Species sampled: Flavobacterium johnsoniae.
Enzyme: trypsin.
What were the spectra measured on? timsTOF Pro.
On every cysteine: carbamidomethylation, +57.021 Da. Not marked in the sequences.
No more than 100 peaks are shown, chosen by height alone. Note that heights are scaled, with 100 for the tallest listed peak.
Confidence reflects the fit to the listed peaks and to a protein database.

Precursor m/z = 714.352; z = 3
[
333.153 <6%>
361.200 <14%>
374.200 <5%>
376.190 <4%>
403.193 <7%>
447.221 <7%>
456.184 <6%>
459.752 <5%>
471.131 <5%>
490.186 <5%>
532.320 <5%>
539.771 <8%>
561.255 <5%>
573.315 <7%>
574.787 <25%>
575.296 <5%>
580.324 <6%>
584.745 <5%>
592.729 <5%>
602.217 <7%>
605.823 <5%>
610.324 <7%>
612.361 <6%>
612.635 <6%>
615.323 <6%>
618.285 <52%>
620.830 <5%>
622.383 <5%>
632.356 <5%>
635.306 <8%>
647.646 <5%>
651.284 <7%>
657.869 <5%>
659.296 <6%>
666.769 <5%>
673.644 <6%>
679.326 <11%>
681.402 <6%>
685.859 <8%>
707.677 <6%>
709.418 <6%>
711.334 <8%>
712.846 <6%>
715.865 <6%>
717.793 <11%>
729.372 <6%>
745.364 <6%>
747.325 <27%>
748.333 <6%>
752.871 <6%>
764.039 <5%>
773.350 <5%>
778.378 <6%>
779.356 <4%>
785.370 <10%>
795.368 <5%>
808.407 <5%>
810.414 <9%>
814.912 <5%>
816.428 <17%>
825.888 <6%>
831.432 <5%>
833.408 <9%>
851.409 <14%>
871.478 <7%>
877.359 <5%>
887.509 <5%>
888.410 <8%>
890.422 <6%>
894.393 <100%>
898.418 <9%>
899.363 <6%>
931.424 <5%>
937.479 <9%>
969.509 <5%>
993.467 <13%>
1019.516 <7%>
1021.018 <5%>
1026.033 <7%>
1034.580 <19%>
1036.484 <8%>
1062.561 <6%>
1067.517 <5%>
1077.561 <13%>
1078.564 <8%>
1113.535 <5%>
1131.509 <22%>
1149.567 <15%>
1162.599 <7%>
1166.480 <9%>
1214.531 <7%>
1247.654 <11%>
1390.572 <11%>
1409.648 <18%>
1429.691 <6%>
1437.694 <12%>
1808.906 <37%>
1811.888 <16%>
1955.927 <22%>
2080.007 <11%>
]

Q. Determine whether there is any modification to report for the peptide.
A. No modifications to list.

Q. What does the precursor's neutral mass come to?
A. 2140.034 Da, where the mass equals 3 times (m/z − 1.00728).

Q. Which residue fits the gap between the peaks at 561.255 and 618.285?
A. The spacing comes out at 57.030. That corresponds to glycine (G), residue mass 57.021.

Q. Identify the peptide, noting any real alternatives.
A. ANFPYKEINAVFEGNADNK (firm, 99%)

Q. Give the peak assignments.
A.
894.39,y8
618.29,y6
1808.91,y16
747.33,y7
574.79,b10(2+)
1955.93,y17
993.47,y9
1247.65,b11
447.22,y4
615.32,b11-18(2+)
748.33,y7 isotope
333.15,b3
877.36,y8-17
561.26,y5
376.19,y3

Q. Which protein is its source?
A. Murein L,D-transpeptidase YcbB/YkuD (SAMN05444388_102545, A0A1M5JI62), residues 104 to 122.

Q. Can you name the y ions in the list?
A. y3, y4, y5, y6, y7, y8, y9, y16 and y17.

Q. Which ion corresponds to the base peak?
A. Ion: y8. m/z: 894.393. Corresponds to the last 8 residues (FEGNADNK), charge 1+.